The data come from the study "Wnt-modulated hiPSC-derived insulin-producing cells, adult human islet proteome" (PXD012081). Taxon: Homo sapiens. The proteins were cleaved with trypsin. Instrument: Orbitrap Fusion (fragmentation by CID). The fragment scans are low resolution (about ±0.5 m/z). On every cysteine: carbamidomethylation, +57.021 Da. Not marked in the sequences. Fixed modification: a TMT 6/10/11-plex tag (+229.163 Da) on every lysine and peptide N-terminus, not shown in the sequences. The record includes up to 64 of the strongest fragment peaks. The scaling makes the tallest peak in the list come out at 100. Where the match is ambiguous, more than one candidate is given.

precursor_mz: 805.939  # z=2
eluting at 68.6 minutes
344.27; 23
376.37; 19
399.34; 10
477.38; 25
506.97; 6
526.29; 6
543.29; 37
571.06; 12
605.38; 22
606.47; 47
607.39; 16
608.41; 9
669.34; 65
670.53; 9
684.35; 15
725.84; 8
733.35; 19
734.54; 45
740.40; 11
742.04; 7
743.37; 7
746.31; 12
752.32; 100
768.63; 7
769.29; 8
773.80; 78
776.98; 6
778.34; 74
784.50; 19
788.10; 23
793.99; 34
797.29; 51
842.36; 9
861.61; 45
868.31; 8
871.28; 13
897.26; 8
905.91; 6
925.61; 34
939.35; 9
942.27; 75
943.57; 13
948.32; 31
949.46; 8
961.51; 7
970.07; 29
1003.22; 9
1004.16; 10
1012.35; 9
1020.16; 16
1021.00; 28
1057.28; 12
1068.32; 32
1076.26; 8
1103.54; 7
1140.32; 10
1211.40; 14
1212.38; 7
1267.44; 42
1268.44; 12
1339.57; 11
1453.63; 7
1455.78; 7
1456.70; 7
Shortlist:
#1 NPLDAGAAEPIASR: 0.99
Modifications: only the fixed ones
Theoretical neutral mass: 1609.8627 Da
Share of listed intensity explained: 26%
Cleavages seen: 7 of 13
Protein: Citron Rho-interacting kinase (CIT, O14578)
Residues: 10-23
Observed mass: 1609.863 Da
Order not shown by the fragments: P2-L3, G6-A7, P10-R14
What each peak is:
942.27: y10
669.34: b4
1267.44: y13
543.29: y5
1068.32: b9
344.27: b1
871.28: y9
1268.44: y13 13C
1057.28: y11
740.40: b5
670.53: b4 13C
939.35: b8
868.31: b7
769.29: a6
743.37: y7